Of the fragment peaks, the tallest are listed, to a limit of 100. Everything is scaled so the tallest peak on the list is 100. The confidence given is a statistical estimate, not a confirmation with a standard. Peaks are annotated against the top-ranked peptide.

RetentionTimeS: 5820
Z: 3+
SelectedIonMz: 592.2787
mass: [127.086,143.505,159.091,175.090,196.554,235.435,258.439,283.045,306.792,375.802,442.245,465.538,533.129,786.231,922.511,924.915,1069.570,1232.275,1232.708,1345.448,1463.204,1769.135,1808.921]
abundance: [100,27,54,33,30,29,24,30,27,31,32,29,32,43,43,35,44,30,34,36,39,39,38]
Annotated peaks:
ion	m/z
y8	922.51
y9 +F	1069.57
a2	175.09
immonium W	159.09
Peptide candidates:
1) AMDSDWFGQTYLGRK: weak

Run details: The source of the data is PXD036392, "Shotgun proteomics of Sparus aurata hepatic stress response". organism=Sparus aurata. Sample conditions: material: liver; trial: net handling; time: 45 days. Digestion of the proteins employed trypsin. Run on Q Exactive.